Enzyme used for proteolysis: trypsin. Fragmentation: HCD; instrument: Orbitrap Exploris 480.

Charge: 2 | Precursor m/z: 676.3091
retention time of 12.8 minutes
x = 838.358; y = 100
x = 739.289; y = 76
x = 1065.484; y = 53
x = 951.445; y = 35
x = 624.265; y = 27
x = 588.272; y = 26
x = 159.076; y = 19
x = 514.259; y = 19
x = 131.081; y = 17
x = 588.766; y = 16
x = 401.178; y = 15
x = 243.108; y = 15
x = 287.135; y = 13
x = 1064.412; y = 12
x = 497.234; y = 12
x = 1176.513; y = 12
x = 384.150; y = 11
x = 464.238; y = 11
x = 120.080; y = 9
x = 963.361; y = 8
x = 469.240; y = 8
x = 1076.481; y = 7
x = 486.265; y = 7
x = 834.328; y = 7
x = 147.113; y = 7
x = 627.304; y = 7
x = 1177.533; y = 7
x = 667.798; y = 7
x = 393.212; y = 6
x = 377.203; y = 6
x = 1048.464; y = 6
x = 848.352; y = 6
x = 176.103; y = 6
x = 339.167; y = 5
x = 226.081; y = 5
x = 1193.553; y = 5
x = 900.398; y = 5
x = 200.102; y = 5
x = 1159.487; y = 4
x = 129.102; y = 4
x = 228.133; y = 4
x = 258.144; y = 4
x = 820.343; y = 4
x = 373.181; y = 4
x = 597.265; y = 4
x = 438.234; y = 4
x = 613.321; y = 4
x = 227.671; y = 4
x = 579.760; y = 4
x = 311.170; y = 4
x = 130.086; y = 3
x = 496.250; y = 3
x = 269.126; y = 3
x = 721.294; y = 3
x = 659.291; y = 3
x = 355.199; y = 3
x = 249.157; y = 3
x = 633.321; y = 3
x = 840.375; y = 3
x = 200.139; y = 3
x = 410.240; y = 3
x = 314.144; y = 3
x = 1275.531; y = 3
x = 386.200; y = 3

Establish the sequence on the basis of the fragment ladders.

Precursor: m/z 676.3091; charge: 2+; neutral mass: 1350.604 Da.

Stepping through the y ions from the C-terminus, beginning from water plus a proton (19.018):
y1 147.113: +128.095 = K
y3 377.203: +230.090 = a gap, perhaps E + T, or M + V
y4 464.238: +87.035 = S
y5 624.265: +160.027 = C(+57.02)
y6 739.289: +115.024 = D
y7 838.358: +99.069 = V
y8 951.445: +113.087 = L/I
y9 1065.484: +114.039 = N
y10 1193.553: +128.069 = Q
Last y ion to MH+: 158.06 = a gap, perhaps A + S, or G + T

b series from the N-terminal end, starting value H+ (1.007):
b2 159.076: +158.069 = a gap, perhaps A + S, or G + T
b3 287.135: +128.059 = Q
b4 401.178: +114.043 = N
b5 514.259: +113.081 = L/I
b6 613.321: +99.062 = V

Sequence with mass gaps: [158.069 Da]QNLVDC[+57.0215]S[230.090 Da]K. L is written for L/I.

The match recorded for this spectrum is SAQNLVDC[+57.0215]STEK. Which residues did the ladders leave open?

158.069 Da is SA, whose residues add up to 158.069.
230.090 Da is TE, whose residues add up to 230.090.
The whole peptide comes to 1350.609 Da, against 1350.604 measured.

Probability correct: 0.99
Fragment annotation:
y(1)	147.113
y(3)	377.203
y(4)	464.238
y(5)	624.265
y(6)	739.289
y(7)	838.358
y(8)	951.445
y(9)	1065.484
y(10)	1193.553
b(2)	159.076
b(3)	287.135
b(4)	401.178
b(5)	514.259
b(6)	613.321
b(10)	1076.481
y(1)-18	129.102
y(1)-17	130.086
y(2)-18	258.144
y(7)-18	820.343
y(9)-17	1048.464
y(10)-17	1176.513
y(10)-18^2	588.272
y(10)-17^2	588.766
b(3)-18	269.126
b(4)-17	384.150
b(5)-18	496.250
b(5)-17	497.234
a(2)	131.081
a(4)	373.181
a(5)	486.265
parent-17^2	667.798
internal AQ	200.102
internal NL-28	200.139
internal NL	228.133
internal QN	243.108
internal AQN	314.144